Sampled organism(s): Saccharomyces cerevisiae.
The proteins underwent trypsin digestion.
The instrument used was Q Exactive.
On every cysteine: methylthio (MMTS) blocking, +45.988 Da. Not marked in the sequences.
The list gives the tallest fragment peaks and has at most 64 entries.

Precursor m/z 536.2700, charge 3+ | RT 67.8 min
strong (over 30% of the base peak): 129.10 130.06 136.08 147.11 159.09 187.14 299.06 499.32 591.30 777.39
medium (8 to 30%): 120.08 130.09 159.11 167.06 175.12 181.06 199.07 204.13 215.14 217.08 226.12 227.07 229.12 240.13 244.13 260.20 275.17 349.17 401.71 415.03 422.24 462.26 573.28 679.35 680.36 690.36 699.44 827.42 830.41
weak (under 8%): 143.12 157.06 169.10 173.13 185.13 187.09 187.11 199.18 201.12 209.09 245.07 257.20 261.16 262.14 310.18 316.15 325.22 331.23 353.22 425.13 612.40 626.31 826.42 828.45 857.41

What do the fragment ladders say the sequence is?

Precursor neutral mass is 1605.788 Da (m/z 536.2700, charge state 3+).

Here is the y series, read from the C-terminus and starting from water plus a proton (19.018):
y1 147.11: +128.09 = K
y2 262.14: +115.03 = D
y3 349.17: +87.03 = S
y4 462.26: +113.09 = L/I
y5 591.30: +129.04 = E
y6 690.36: +99.06 = V
y7 777.39: +87.03 = S
MH+ exceeds the last y ion by 829.41, corresponding to a stretch that the mass alone does not identify

From a start of one proton (1.007), the b ions read from the N-terminal end:
b2 257.20: +256.19 = a gap consistent with K + K
b(n) 830.41: +573.21 = a stretch that the mass alone does not identify

From these steps alone: {256.19}{573.21}SVELSDK. Each L may be isoleucine.

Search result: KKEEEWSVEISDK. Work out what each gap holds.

KK weighs 256.190, for the gap of 256.19.
EEEW weighs 573.207, for the gap of 573.21.
Its calculated mass is 1605.789 Da, and the precursor gives 1605.788.

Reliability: confident
Marked peaks:
147.11	y1
262.14	y2
349.17	y3
462.26	y4
591.30	y5
690.36	y6
777.39	y7
257.20	b2
129.10	b2^2
830.41	b6
573.28	b9^2
130.09	y1-NH3
244.13	y2-H2O
626.31	b5-H2O
316.15	int. SVE
159.09	W immonium